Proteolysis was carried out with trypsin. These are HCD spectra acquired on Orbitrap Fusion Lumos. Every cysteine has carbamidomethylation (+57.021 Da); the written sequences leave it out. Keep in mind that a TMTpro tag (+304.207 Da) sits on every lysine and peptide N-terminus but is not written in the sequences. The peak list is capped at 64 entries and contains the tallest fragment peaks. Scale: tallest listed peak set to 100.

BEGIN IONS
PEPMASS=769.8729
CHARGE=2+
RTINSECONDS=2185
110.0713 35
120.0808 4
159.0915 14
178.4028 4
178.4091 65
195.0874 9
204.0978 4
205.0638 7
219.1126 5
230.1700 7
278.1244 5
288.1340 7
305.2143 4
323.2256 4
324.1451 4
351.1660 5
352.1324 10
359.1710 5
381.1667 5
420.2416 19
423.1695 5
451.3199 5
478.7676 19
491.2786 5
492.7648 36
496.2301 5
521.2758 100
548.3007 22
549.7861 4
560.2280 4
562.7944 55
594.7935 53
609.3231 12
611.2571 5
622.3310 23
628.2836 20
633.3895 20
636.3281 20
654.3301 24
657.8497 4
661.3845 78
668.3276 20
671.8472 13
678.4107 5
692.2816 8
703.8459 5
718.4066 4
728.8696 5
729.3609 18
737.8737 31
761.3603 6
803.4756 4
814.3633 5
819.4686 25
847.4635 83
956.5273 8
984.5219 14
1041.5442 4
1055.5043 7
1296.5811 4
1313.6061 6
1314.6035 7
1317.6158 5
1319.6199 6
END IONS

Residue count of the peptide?
11 residues long.

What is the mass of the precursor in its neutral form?
It is 1537.731 Da, since (m/z − 1.00728) × 2 gives that value.

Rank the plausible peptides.
1) DAGLWHGM[+15.9949]FAN 0.99

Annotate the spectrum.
{"110.0713": "imm(H)", "120.0808": "imm(F)", "159.0915": "imm(W)", "195.0874": "int(HG)", "204.0978": "y2", "205.0638": "int(GM[+15.9949])", "219.1126": "int(FA)", "305.2143": "intact tag", "324.1451": "int(WH)", "351.1660": "y3", "352.1324": "int(GM[+15.9949]F)", "381.1667": "int(WHG)", "420.2416": "b1", "423.1695": "int(GM[+15.9949]FA)", "491.2786": "b2", "492.7648": "b6(2+)", "496.2301": "y8(2+)", "521.2758": "b7(2+)", "548.3007": "b3", "594.7935": "b8(2+)", "628.2836": "y6-CH4SO", "633.3895": "a4", "661.3845": "b4", "668.3276": "b9(2+)", "692.2816": "y6", "703.8459": "b10(2+)", "737.8737": "precursor-CH4SO(2+)", "761.3603": "precursor-NH3(2+)", "814.3633": "y7-CH4SO", "819.4686": "a5", "847.4635": "b5", "956.5273": "a6", "984.5219": "b6", "1041.5442": "b7", "1055.5043": "y10-CH4SO"}